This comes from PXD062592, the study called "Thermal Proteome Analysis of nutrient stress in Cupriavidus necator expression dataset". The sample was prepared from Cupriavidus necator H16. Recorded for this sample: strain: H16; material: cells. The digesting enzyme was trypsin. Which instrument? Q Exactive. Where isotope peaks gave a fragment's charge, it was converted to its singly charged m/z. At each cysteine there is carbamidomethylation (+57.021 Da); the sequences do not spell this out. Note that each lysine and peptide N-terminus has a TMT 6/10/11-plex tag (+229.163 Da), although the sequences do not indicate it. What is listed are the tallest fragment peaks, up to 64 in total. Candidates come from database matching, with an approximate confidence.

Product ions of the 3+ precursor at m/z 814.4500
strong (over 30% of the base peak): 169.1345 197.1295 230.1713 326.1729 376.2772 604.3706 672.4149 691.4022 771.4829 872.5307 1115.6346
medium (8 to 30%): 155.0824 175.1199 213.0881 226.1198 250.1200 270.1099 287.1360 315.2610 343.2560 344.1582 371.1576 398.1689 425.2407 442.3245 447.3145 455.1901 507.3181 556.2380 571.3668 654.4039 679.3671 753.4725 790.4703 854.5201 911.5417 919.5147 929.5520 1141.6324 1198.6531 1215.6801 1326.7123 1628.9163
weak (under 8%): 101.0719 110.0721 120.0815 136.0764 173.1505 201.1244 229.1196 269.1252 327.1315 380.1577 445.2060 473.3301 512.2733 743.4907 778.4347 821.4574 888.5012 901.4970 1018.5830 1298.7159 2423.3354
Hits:
  IVETVTGPDGQPVEVSPMK | high, 99%
PTMs: only the fixed ones
Molecular formula: C102[13C]8H183N23[15N]2O34S
Monoisotopic mass: 2440.3289 Da
Bonds covered: 17 of 18
Source protein: DNA gyrase subunit B (gyrB, Q0KFR6)
Residues: 166-184
Organism: Cupriavidus necator
Measured neutral mass: 2440.328 Da
Order not fixed by the main ion series: P8-D9
Marked peaks: 101.0719 Q immonium, 155.0824 internal GP, 169.1345 internal PV-CO, 197.1295 internal PV, 201.1244 internal TV, 213.0881 internal PD, 226.1198 internal QP, 229.1196 internal VE, 230.1713 tag ion, 270.1099 internal GPD, 315.2610 a1, 326.1729 internal PVE, 327.1315 internal GPDG, 343.2560 b1, 371.1576 internal TGPD, 376.2772 y1, 398.1689 internal PDGQ, 425.2407 internal PVEV, 442.3245 b2, 507.3181 y2, 512.2733 internal PVEVS, 571.3668 b3, 604.3706 y3, 654.4039 b4-H2O, 672.4149 b4, 691.4022 y4, 743.4907 a5, 753.4725 b5-H2O, 771.4829 b5, 790.4703 y5, 854.5201 b6-H2O, 872.5307 b6, 901.4970 y6-H2O, 911.5417 b7-H2O, 919.5147 y6, 929.5520 b7, 1018.5830 y7, 1115.6346 y8, 1141.6324 b9, 1198.6531 b10, 1298.7159 a11, 1326.7123 b11